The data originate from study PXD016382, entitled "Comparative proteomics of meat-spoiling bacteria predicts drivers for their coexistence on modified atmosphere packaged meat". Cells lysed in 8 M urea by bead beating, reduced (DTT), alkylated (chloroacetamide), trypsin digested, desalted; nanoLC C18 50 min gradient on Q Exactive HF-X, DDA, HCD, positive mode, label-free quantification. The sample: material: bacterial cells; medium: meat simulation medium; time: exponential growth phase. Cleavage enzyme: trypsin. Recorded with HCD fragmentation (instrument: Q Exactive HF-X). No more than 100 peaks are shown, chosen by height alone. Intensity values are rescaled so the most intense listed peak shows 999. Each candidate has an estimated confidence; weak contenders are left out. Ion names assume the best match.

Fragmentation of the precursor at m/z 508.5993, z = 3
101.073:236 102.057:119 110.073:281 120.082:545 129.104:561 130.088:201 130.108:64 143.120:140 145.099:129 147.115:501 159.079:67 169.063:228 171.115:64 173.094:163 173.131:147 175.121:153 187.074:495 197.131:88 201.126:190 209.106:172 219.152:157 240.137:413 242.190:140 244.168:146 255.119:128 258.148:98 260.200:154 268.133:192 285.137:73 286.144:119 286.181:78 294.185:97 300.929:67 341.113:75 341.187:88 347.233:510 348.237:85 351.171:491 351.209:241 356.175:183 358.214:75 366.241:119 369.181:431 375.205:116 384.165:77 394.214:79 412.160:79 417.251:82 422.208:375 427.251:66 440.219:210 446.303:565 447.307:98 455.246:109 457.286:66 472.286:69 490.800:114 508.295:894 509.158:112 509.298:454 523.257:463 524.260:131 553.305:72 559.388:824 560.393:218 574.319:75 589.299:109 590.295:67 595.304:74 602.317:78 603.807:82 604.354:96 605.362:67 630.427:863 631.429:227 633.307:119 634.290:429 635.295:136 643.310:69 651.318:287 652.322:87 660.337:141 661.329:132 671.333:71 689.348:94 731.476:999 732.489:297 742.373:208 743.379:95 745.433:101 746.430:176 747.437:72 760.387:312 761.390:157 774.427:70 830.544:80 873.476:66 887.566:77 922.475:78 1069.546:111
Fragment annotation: y1 (147.12), y2 (294.19), y3 (351.21), y5 (523.26), y6 (651.32), y9 (922.48), y10 (1069.55), y11^2+ (603.81), b4 (455.25), b5 (602.32), b6 (689.35), b7 (760.39), b8 (873.48), y1-18 (129.10), y1-17 (130.09), y6-18 (633.31), y6-17 (634.29), b6-18 (671.33), b7-18 (742.37), a2 (219.15), a4 (427.25), a5 (574.32), int FAH (356.18), Imm-Q (101.07), Imm-H (110.07), Imm-F (120.08), y1-18 isotope (130.11), y5 isotope (524.26), y6-17 isotope (635.30), y6 isotope (652.32), b7-18 isotope (743.38), b7 isotope (761.39)
Suggested sequence: VFAHFSAIQGDGFK
Posterior probability: 99%
Competing matches: none close
Molecular formula: C72H102N18O19 | Error: +12.6 ppm | Cleavages seen: 10 of 13 | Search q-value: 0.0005 | From protein: Cold-shock protein (KII88_07250, A0AB35G037) | Position in protein: 26-39 | Order not shown by the fragments: V1-A3, G10-D11